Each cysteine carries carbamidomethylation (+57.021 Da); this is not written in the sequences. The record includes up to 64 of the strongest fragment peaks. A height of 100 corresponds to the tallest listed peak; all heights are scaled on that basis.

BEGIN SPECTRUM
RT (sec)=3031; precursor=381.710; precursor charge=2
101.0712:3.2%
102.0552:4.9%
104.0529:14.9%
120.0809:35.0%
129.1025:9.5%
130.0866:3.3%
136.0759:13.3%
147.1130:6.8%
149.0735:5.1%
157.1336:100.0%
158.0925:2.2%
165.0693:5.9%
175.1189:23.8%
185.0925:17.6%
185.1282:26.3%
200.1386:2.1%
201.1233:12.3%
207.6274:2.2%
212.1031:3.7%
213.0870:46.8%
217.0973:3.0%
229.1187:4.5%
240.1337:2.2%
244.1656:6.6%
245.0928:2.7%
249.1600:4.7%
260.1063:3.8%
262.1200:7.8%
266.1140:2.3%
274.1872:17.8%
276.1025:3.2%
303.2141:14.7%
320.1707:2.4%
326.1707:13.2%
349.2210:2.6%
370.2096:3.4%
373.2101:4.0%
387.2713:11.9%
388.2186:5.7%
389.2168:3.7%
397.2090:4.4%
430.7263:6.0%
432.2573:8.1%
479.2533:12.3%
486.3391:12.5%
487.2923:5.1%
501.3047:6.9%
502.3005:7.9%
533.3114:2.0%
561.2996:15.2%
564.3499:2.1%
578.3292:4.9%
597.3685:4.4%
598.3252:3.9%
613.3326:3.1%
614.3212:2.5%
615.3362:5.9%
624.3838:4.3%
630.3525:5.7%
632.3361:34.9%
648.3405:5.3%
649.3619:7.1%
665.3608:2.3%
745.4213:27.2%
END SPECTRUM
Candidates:
- FNIGSPK - 90%
Formula: C35H55N9O10
Calculated mass: 761.4072 Da
Cleavages seen: 4 of 6
Annotated peaks:
  120.0809 immonium F
  129.1025 y1-18
  130.0866 y1-17
  147.1130 y1
  244.1656 y2
  245.0928 b2-17
  262.1200 b2
  370.2096 y4-18
  388.2186 y4
  501.3047 y5
  598.3252 y6-17
Probably co-isolated: ALPDLAEEKR/3 at m/z 381.21, with y1 175.1189, b2 185.1282, y2 303.2141, b4 397.2090, y3 432.2573, y4 561.2996, y5 632.3361, y6 745.4213

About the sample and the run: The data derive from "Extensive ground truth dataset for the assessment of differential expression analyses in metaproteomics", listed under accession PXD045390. Peptides were produced with trypsin as the protease. Measured on Orbitrap Exploris 480 (HCD).